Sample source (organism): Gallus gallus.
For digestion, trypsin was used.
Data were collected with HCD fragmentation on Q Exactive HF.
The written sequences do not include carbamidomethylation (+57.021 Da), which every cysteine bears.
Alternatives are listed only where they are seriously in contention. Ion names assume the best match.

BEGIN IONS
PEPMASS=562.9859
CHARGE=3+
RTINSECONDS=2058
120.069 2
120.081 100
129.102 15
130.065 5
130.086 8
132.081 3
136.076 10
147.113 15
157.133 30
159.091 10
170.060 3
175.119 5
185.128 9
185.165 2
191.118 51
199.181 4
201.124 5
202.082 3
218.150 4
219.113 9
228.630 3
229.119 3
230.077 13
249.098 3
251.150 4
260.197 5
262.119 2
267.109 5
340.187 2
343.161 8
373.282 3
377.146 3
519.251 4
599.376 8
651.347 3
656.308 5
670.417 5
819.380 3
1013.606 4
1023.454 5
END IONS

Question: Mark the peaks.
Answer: 120.081 (immonium F); 129.102 (y1-H2O); 130.086 (y1-NH3); 147.113 (y1); 191.118 (a2); 201.124 (internal DI-CO); 202.082 (internal ND-CO); 219.113 (b2); 229.119 (internal DI); 230.077 (internal ND); 260.197 (y2); 262.119 (internal FN); 340.187 (internal PEL); 343.161 (internal NDI); 373.282 (y3); 377.146 (internal FND); 599.376 (y5); 670.417 (y6); 1013.606 (y9)

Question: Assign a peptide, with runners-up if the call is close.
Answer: {"AFNDILTNKAPELLK": 0.99}

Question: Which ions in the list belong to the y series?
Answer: y1, y2, y3, y5, y6 and y9.

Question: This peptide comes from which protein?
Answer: Hematopoietic prostaglandin D synthase (HPGDS, O73888), residues 115 to 129.

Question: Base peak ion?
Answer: Peak m/z 120.081 -> immonium F: the immonium ion of phenylalanine.